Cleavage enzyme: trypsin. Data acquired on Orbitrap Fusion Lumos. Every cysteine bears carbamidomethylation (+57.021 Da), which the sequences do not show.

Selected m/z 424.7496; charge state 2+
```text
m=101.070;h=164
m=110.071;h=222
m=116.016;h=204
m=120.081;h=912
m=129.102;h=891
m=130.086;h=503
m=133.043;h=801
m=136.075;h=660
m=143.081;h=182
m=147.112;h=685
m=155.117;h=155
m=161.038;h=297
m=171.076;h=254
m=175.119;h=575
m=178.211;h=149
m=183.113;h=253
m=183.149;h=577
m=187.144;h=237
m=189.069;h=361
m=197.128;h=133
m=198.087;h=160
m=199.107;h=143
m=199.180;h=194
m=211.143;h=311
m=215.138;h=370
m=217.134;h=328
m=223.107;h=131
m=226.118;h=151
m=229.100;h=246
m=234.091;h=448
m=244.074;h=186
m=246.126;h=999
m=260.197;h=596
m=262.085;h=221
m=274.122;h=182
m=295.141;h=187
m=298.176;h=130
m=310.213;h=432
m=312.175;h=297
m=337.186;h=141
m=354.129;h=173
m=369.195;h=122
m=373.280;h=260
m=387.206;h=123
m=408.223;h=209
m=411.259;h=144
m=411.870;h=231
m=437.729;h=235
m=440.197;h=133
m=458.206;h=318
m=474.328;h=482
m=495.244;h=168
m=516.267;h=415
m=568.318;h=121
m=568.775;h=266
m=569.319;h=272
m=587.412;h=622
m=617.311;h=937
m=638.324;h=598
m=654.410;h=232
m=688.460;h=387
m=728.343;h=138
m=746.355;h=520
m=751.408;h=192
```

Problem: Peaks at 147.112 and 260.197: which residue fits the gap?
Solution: Observed difference: 113.085. Matching residue: leucine or isoleucine (L/I). Residue mass: 113.084.

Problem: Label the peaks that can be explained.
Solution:
- 147.112: y1
- 260.197: y2
- 373.280: y3
- 474.328: y4
- 587.412: y5
- 688.460: y6
- 262.085: b2
- 129.102: y1-H2O
- 130.086: y1-NH3
- 244.074: b2-H2O
- 458.206: b4-H2O
- 133.043: a1
- 234.091: a2

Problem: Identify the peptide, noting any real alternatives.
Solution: CTLTLLK (99%)